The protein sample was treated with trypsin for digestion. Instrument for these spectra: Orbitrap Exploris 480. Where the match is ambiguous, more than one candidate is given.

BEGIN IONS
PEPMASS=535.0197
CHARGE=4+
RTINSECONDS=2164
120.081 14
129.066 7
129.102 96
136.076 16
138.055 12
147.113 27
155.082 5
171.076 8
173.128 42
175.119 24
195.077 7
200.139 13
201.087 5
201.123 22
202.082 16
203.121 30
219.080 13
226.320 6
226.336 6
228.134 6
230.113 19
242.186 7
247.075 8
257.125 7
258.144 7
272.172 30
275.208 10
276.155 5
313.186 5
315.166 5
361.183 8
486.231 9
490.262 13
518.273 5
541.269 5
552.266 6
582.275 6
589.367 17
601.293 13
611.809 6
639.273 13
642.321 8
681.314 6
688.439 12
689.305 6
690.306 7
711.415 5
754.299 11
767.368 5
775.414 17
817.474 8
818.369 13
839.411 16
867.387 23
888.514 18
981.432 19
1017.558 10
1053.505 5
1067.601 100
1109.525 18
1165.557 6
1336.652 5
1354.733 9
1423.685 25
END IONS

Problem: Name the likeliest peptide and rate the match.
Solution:
1. KTQDQISNIKYHEEFEK (confidence 0.99)

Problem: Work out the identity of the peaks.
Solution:
immonium F	120.08
y1-18	129.10
immonium Y	136.08
y1	147.11
y2-18	258.14
y2	276.16
y4	552.27
b5	601.29
y9^2	611.81
y5	681.31
y6	818.37
y7	981.43
y8	1109.53
y10	1336.65
y11	1423.69

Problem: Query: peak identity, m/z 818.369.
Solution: m/z 818.369 = y6; the last 6 residues (HEEFEK), charge 1+.

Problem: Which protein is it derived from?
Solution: LIM and SH3 domain protein 1 (Lasp1, Q99MZ8), residues 112 to 128.

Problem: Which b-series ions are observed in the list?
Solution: b5.